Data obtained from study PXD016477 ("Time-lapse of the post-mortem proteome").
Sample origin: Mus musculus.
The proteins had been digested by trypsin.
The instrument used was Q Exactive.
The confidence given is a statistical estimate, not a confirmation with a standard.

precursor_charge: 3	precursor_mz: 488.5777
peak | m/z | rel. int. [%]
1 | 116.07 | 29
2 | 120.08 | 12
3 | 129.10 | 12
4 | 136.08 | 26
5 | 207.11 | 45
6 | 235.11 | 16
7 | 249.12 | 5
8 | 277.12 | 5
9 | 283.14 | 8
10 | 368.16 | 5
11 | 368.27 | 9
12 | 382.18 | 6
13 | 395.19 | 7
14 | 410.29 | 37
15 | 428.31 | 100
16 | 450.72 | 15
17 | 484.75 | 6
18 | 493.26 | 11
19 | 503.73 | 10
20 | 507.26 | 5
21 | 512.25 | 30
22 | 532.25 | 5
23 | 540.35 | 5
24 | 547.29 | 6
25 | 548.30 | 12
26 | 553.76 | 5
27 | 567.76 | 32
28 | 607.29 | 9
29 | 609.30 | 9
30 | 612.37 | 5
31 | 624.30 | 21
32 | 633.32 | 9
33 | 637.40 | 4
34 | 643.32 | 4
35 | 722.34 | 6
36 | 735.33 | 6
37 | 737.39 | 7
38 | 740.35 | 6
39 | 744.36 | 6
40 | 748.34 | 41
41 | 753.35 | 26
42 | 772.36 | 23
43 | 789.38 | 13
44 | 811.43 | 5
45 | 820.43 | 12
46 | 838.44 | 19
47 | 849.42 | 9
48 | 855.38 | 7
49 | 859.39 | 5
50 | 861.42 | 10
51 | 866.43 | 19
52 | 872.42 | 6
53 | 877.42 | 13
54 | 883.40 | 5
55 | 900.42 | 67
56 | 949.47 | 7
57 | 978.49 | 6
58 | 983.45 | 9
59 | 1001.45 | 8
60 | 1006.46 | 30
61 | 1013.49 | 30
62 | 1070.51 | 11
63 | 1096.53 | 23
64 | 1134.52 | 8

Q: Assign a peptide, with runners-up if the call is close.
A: AYFEKTHEQLTP - very high

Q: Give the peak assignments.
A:
ion	m/z
y(1)	116.07
immonium F	120.08
immonium Y	136.08
a(2)	207.11
b(2)	235.11
int THE	368.16
b(3)	382.18
b(8)^2+	503.73
b(9)^2+	567.76
b(10)^2+	624.30
b(6)-18	722.34
b(7)	877.42
b(8)	1006.46
b(9)	1134.52

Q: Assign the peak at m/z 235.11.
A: The peak at m/z 235.11 belongs to b(2), i.e. the first 2 residues (AY), charge 1+.

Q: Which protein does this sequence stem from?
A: Apolipoprotein A-II (Apoa2, P09813), residues 63 to 74.

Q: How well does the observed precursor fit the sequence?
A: m/z (calc) = 488.5770; error = +1.4 ppm.